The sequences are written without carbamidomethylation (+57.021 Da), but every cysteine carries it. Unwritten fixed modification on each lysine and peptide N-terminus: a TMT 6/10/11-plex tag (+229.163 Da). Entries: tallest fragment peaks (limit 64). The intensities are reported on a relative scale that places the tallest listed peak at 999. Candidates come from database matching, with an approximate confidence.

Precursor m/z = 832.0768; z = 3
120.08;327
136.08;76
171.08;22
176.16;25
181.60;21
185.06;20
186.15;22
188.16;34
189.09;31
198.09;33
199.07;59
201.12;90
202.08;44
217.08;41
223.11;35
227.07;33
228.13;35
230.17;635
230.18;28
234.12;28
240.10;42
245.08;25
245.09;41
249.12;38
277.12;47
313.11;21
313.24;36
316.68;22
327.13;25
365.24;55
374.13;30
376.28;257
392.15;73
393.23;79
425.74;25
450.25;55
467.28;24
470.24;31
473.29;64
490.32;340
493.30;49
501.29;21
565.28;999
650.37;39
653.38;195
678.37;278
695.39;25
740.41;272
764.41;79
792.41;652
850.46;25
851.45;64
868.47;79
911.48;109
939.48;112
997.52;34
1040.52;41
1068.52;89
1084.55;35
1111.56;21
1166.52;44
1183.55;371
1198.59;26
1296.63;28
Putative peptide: YGDINFEDLNSEQSYNK 0.99
Calculated mass: 2493.2065 Da | Error: +0.8 ppm | Explained intensity: 89% | Bonds covered: 16 of 16 | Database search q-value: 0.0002 | Residues the ladder does not order: none
Peaks accounted for: y1 = 376.28; y2 = 490.32; y3 = 653.38; y4 = 740.41; y5 = 868.47; y6 = 997.52; y7 = 1084.55; y8 = 1198.59; b1 = 393.23; b2 = 450.25; b3 = 565.28; b4 = 678.37; b5 = 792.41; b6 = 939.48; b7 = 1068.52; b8 = 1183.55; b9 = 1296.63; y2-NH3 = 473.29; y5-H2O = 850.46; y5-NH3 = 851.45; y5-H2O^2+ = 425.74; b8-NH3 = 1166.52; a1 = 365.24; a4 = 650.37; a5 = 764.41; a6 = 911.48; a7 = 1040.52; internal-SE-CO = 189.09; internal-SE-H2O = 199.07; internal-NS = 202.08; internal-SE = 217.08; internal-ED-H2O = 227.07; internal-IN = 228.13; internal-ED = 245.08; internal-FE-CO = 249.12; internal-FE = 277.12; internal-FED-H2O = 374.13; internal-FED = 392.15; immonium F = 120.08; immonium Y = 136.08; tag ion = 230.17

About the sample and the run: The sample was obtained from Rattus norvegicus. The sample: material: whole brain. Digestion: trypsin. Precursors were fragmented using HCD; instrument: Orbitrap Fusion.